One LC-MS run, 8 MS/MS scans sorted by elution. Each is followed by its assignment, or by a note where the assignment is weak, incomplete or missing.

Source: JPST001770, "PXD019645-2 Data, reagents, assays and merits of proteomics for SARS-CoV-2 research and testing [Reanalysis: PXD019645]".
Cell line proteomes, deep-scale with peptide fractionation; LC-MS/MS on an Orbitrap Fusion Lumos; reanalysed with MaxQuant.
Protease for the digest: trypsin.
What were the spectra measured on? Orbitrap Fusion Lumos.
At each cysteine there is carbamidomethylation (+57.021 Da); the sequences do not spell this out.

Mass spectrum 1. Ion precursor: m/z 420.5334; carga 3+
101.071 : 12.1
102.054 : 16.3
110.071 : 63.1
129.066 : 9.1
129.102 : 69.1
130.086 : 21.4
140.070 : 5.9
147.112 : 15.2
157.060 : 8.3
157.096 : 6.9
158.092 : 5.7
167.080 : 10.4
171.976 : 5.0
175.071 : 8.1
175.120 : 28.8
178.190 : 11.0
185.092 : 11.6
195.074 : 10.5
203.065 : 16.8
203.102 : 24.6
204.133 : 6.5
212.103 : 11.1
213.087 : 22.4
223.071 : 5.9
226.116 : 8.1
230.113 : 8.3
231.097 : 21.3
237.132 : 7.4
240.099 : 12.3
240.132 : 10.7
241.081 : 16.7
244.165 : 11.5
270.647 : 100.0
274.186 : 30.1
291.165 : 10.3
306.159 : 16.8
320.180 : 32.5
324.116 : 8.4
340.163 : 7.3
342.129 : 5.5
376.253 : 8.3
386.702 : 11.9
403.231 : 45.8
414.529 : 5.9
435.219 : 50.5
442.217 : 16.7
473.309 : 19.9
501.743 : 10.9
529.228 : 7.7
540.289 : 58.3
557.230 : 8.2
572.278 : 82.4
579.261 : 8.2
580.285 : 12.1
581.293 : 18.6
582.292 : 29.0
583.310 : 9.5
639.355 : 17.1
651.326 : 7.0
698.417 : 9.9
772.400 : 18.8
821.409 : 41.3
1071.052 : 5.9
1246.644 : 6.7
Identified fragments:
101.07 a1
102.05 imm E
110.07 imm H
129.10 y1-18
130.09 y1-17
147.11 y1
204.13 y2
230.11 a2
240.10 b2-18
241.08 b2-17
291.17 y3
342.13 b3-17
386.70 y8^2
414.53 p-18^3
435.22 y5
442.22 y9-18^2
501.74 y10^2
572.28 y6
772.40 y8
Top hit: QETESLHGSSGK
Match probability: 0.99
Modified residues: none

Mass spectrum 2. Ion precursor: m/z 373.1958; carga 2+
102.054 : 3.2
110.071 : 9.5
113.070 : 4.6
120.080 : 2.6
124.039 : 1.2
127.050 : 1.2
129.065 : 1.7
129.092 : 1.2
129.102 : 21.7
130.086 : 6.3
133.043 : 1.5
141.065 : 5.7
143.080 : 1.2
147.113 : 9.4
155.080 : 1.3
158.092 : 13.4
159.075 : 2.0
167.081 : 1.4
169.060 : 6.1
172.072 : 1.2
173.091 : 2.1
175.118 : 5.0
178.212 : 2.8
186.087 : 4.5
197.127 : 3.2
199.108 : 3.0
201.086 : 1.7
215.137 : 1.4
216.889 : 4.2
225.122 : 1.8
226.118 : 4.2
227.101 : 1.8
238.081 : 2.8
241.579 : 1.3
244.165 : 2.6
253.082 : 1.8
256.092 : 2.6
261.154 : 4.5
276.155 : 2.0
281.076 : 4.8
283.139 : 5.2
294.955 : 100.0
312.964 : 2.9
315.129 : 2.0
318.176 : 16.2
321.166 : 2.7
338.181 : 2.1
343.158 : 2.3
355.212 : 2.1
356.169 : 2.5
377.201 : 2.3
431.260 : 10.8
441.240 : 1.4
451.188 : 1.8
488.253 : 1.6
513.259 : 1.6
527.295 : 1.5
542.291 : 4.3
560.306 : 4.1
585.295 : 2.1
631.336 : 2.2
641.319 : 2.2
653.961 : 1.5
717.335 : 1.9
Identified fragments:
102.05 imm E
129.10 y1-18
130.09 y1-17
147.11 y1
158.09 a2
169.06 b2-17
186.09 b2
261.15 y2
315.13 b3
318.18 y3
431.26 y4
542.29 y5-18
560.31 y5
631.34 y6
Top hit: NAEIGNK
Match probability: 0.99
Modified residues: none

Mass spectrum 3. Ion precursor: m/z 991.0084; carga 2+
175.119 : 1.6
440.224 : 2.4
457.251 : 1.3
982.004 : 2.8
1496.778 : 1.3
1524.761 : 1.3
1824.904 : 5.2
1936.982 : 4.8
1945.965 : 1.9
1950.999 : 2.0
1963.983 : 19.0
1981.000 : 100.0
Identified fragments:
175.12 y1
440.22 y4-17
457.25 y4
982.00 p-18^2
1496.78 a16
1524.76 b16
1824.90 y19
1981.00 p
Top hit: RPPGPTTSPASTSLSSPGQR
Match probability: 0.60

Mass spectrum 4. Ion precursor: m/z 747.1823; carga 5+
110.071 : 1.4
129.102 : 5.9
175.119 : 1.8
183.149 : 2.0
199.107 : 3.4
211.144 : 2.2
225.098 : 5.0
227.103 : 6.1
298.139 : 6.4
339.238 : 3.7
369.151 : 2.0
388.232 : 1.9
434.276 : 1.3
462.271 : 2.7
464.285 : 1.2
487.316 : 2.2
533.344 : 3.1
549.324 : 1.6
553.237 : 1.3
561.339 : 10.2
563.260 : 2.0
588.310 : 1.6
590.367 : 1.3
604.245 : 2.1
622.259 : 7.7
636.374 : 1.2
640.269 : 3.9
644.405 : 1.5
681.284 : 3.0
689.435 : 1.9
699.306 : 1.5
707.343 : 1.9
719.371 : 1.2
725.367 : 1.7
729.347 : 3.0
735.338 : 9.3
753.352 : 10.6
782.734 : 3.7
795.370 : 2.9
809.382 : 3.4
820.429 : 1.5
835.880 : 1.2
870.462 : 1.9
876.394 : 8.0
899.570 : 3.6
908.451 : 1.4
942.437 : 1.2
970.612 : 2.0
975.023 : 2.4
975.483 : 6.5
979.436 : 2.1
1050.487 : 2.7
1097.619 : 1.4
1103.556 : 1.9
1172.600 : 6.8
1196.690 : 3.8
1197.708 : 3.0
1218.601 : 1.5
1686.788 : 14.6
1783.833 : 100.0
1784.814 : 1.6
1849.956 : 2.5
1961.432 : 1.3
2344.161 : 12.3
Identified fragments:
110.07 imm H
175.12 y1
183.15 internal LP-28
199.11 internal PE-28
211.14 internal LP
225.10 b2
227.10 internal PE
298.14 internal PEA
339.24 internal PLK
369.15 b4
388.23 y3
462.27 internal PPGPL
464.29 internal PGPLV
533.34 internal PLKPP
553.24 b6
561.34 internal PPGPLV
588.31 y5
590.37 internal PLKPPG
622.26 b7-18
636.37 internal PEAPLK
640.27 b7
681.28 internal PPDQQD
729.35 y12-17^2
735.34 b8-18
753.35 b8
795.37 y13^2
820.43 b17^2
876.39 y7
975.02 b20^2
975.48 y8
979.44 b10
1050.49 b11
1103.56 y9
1172.60 y21^2
1218.60 y10
1686.79 y14
1783.83 y15
1849.96 b19
2344.16 y21
Top hit: SHSGPSSLPEAPLKPPGPLVPPDQQDKVQCAEVNR
Match probability: 0.99
Modified residues: only the fixed ones

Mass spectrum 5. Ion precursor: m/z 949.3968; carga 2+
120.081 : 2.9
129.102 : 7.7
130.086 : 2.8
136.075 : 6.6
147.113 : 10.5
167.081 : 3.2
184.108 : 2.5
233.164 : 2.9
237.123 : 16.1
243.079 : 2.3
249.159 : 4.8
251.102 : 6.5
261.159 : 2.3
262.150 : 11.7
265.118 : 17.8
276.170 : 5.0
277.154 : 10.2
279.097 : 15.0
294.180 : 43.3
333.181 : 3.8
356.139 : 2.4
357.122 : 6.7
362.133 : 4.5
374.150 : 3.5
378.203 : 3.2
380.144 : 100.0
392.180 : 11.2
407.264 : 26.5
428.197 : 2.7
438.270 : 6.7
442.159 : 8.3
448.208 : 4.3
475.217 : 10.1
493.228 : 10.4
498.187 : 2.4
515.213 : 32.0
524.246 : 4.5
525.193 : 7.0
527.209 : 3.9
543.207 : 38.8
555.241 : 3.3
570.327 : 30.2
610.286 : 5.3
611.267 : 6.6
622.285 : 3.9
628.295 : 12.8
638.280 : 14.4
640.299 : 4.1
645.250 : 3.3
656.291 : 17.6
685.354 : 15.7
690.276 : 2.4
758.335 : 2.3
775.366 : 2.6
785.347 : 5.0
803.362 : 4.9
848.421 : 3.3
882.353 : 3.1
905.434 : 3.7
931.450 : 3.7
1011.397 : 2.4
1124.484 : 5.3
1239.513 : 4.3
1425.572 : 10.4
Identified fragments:
120.08 imm F
243.08 b2-17
262.15 y2
356.14 b3-18
357.12 b3-17
374.15 b3
524.25 y4
882.35 y7
1011.40 y8
1124.48 y9
1239.51 y10
1425.57 y12
Top hit: QMNVGEDLENEDFDSR
Match probability: 0.90
Modified residues: none

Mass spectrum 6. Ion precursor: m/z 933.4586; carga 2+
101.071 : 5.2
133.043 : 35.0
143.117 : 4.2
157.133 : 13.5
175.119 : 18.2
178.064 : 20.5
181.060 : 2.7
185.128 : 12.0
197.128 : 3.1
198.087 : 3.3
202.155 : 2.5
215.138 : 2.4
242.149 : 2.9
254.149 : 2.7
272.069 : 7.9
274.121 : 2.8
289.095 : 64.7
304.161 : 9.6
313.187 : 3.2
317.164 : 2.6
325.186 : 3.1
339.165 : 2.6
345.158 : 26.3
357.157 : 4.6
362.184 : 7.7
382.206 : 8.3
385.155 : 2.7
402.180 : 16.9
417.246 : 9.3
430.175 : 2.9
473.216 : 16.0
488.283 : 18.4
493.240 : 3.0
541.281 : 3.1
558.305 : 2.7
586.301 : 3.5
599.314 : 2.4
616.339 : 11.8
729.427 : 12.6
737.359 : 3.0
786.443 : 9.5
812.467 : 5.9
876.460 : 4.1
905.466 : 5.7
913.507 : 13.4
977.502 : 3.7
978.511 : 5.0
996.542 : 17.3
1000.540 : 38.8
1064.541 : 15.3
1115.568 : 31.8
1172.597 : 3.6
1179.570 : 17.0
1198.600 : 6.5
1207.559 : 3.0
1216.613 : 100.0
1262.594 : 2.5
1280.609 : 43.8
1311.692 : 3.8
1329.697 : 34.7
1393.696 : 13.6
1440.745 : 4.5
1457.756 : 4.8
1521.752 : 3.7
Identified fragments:
101.07 imm Q
133.04 imm C(cam)
157.13 a2
175.12 y1
185.13 b2
304.16 y2
313.19 internal LQA
317.16 a3
345.16 b3
402.18 internal LCQ
417.25 y3
473.22 b4
488.28 y4
558.31 a5
586.30 b5
599.31 y5-17
616.34 y5
729.43 y6
876.46 y7
913.51 y8-64
977.50 y8
1000.54 y9-64
1064.54 y9
1115.57 y10-64
1179.57 y10
1216.61 y11-64
1262.59 y11-18
1280.61 y11
1329.70 y12-64
1393.70 y12
1457.76 y13-64
1521.75 y13
Top hit: ALCQITDSTM[Oxidation]LQAIER
Match probability: 0.99
Modified residues: oxidation on M10

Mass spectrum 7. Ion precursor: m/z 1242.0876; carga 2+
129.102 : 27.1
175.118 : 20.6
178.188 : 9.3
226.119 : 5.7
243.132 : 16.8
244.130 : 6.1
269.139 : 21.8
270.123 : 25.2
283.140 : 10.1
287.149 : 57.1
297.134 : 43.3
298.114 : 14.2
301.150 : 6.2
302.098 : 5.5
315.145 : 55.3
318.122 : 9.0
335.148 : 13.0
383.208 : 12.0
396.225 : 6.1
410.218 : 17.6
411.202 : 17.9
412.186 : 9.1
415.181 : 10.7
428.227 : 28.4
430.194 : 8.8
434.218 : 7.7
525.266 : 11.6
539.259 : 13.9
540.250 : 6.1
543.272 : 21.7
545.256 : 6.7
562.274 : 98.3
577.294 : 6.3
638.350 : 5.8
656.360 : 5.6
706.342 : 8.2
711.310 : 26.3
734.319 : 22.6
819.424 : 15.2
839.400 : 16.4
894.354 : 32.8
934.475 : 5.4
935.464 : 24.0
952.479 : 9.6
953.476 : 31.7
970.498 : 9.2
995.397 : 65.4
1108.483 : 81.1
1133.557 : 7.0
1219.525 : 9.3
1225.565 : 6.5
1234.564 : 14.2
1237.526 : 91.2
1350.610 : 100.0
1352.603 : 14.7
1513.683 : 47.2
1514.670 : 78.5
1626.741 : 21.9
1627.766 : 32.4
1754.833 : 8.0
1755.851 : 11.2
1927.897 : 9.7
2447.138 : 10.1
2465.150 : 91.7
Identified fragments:
175.12 y1
243.13 internal IE
244.13 internal DK
287.15 a2
297.13 b2-18
298.11 b2-17
301.15 internal GDK
302.10 internal EGD
315.15 b2
318.12 y2-17
335.15 y2
410.22 b3-18
411.20 b3-17
415.18 internal IEGD
428.23 b3
430.19 internal EGDK
434.22 y3
539.26 b4-18
540.25 b4-17
562.27 y4
711.31 b6-18
734.32 y6
839.40 b7-18
894.35 y7
952.48 b8-18
953.48 b8-17
970.50 b8
995.40 y8
1108.48 y9
1133.56 b9
1219.53 y10-18
1237.53 y10
1350.61 y11
1513.68 y12
1626.74 y13
1754.83 y14
1755.85 y14 iso1
Top hit: QWIEGDKLYLELTCGDQVCR
Match probability: 0.99
Modified residues: only the fixed ones

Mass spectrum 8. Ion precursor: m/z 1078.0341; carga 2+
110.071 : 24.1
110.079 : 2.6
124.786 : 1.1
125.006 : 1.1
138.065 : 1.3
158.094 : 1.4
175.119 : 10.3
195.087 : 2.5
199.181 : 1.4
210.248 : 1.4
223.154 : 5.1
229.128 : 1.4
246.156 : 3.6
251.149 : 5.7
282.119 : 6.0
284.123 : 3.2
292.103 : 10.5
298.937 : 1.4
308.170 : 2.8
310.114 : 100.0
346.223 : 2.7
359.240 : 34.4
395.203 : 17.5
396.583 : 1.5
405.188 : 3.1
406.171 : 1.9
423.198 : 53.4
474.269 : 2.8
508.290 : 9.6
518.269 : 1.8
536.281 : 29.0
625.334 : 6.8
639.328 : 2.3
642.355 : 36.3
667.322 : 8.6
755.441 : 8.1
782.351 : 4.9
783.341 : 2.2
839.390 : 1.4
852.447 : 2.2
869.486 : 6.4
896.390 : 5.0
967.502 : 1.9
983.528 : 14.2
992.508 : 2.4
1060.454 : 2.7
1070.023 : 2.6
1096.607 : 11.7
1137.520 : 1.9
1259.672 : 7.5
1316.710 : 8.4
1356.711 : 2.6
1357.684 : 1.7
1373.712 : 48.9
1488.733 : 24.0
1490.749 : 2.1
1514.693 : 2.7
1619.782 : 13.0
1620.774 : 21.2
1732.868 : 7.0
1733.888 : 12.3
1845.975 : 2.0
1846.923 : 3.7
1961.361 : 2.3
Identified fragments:
110.07 imm H
158.09 y1-17
175.12 y1
195.09 internal GH
223.15 internal HL-28
229.13 y2-17
246.16 y2
251.15 internal HL
282.12 a3
284.12 internal PAD
292.10 b3-18
308.17 internal GHL
310.11 b3
359.24 y3
395.20 a4
405.19 b4-18
423.20 b4
474.27 y4
508.29 a5
518.27 b5-18
536.28 b5
625.33 y6-17
639.33 a6
642.36 y6
667.32 b6
755.44 y7
782.35 b7
869.49 y8
896.39 b9
983.53 y9
1096.61 y10
1259.67 y11
1373.71 y13
1488.73 y14
1619.78 y15
1620.77 y15 iso1
1732.87 y16
Top hit: DGHLLMDGGYINNLPADIAR
Match probability: 0.99
Modified residues: none